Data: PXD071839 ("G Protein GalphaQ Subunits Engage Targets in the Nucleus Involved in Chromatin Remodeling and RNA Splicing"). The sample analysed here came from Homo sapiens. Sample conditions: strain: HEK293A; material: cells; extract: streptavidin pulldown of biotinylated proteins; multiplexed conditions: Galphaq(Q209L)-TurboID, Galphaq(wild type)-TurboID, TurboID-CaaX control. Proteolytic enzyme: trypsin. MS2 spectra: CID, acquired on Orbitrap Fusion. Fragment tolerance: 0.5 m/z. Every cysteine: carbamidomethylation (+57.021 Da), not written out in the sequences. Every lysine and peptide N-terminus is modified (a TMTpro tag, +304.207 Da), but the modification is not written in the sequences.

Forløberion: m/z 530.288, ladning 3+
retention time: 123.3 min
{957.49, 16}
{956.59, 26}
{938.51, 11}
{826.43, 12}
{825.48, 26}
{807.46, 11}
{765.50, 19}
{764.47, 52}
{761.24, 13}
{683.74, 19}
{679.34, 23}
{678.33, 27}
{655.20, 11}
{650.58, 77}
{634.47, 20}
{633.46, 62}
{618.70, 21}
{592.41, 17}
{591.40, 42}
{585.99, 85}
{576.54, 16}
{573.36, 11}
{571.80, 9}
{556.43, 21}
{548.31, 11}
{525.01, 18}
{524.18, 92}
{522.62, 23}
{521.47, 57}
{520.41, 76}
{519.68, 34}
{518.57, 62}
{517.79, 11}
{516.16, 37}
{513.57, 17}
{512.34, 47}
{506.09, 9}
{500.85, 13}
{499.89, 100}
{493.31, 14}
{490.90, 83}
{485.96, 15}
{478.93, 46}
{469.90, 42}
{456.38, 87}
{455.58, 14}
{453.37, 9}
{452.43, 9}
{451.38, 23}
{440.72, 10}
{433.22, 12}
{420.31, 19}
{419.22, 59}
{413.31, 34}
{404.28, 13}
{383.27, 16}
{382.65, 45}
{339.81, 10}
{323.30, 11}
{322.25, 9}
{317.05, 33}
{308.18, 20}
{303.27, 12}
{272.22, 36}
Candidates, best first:
- QTVMFSATFPR | 99%
Formula: C66[13C]7H114N16[15N]2O19S
Explained intensity: 53%
Bonds covered: 7 of 10
Protein: Probable ATP-dependent RNA helicase DDX46 (DDX46, Q7L014)
Protein's organism: Homo sapiens
Measured neutral mass: 1587.842 Da
Ion assignments: 272.22 y2, 339.81 y6(2+), 413.31 y7(2+), 419.22 y3, 420.31 y3 isotope, 456.38 b5(2+), 478.93 y8(2+), 490.90 b6-18(2+), 499.89 b6(2+), 520.41 y4, 585.99 b8(2+), 591.40 y5, 592.41 y5 isotope, 633.46 b3, 634.47 b3 isotope, 650.58 b9-18(2+), 678.33 y6, 764.47 b4, 765.50 b4 isotope, 825.48 y7, 826.43 y7 isotope, 956.59 y8, 957.49 y8 isotope